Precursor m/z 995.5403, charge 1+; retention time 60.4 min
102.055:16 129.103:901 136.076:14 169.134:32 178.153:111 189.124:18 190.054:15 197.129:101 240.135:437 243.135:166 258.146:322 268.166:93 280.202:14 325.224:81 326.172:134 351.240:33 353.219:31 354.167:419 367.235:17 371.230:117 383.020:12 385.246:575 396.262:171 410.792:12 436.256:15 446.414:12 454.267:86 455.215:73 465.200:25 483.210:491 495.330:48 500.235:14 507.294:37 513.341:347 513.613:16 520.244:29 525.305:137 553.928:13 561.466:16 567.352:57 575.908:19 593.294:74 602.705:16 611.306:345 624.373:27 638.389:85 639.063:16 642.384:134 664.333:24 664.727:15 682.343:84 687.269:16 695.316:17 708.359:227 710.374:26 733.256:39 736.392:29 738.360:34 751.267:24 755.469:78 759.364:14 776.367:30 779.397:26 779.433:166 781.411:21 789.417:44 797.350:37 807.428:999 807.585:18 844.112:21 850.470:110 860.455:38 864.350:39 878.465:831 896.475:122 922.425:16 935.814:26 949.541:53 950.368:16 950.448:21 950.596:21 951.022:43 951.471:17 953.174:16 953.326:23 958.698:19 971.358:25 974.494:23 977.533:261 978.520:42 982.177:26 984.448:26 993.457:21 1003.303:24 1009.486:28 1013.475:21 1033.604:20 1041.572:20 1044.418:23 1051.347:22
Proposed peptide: [-17.0265]-QEIEKPVAV
Confidence: 99%
Could also be: none
PTMs: cyclisation to pyroglutamate on the N-terminus; Elemental formula: C45H74N10O15; Calculated mass: 994.5335 Da; Precursor error: -0.5 ppm; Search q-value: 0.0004; Observed mass: 994.533 Da
Peak assignments: 807.428 = b7; 878.465 = b8; 385.246 = y4; 483.210 = b4; 240.135 = EK-H2O internal; 354.167 = b3; 513.341 = y5; 611.306 = b5; 258.146 = EK internal; 977.533 = precursor-H2O; 708.359 = b6; 396.262 = KPVA internal; 779.433 = a7; 243.135 = EI internal; 326.172 = a3; 642.384 = y6; 371.230 = IEK internal; 850.470 = a8; 197.129 = PV internal; 268.166 = PVA internal; 454.267 = EKPV internal; 325.224 = KPV internal; 755.469 = y7; 593.294 = b5-H2O; 455.215 = a4; 789.417 = b7-H2O; 978.520 = precursor-NH3; 860.455 = b8-H2O; 169.134 = PV-CO internal; 353.219 = IEK-H2O internal; 624.373 = y6-H2O; 465.200 = b4-H2O; 189.124 = y2; 367.235 = y4-H2O; 102.055 = immonium E

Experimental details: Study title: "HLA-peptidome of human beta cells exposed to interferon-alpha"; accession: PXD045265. Sample organism: Homo sapiens. Sample conditions: strain: ECN90 beta-cell line; material: pancreatic beta cells; treatment: interferon-alpha; fraction: even HPLC fractions pool. A protease was not used on the sample before the peptides were measured. For these measurements the instrument was Q Exactive HF.